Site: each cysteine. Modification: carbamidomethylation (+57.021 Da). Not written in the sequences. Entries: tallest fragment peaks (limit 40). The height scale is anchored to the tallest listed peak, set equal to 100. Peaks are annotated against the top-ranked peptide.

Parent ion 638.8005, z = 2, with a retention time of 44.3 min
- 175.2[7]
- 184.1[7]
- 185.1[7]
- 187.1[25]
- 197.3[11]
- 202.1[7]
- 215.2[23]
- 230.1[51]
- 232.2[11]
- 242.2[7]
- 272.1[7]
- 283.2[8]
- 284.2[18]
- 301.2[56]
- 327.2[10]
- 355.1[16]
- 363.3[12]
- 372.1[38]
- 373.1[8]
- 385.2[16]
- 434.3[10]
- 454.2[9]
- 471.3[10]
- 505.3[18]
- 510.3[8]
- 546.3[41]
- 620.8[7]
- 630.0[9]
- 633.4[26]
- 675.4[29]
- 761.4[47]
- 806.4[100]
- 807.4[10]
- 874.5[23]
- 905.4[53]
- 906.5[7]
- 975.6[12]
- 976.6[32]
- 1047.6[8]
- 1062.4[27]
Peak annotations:
175.2	y1
232.2	y2
546.3	y6
675.4	y7
806.4	y8
905.4	y9
976.6	y10
1047.6	y11
230.1	b2
301.2	b3
372.1	b4
471.3	b5
215.2	y2-NH3
385.2	y4-NH3
283.2	b3-H2O
284.2	b3-NH3
355.1	b4-NH3
454.2	b5-NH3
202.1	a2
630.0	precursor-H2O++
373.1	b4 iso1
807.4	y8 iso1
906.5	y9 iso1
Putative peptide: DNAAVMEGSAVGR
Conf.: 99%
Formula: C50H85N17O20S | Calculated mass: 1275.5877 Da | Precursor mass error: -1.0 ppm | Explained intensity: 68% | Bond coverage: 8 of 12 | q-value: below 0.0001

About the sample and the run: Sample conditions: organism: Salmonella enterica serovar Typhimurium; material: cells; medium: M9CA medium with glucose. Proteolytic enzyme: trypsin. Recorded on Orbitrap Fusion Lumos. Low-resolution MS/MS; allow 0.5 m/z on fragment masses.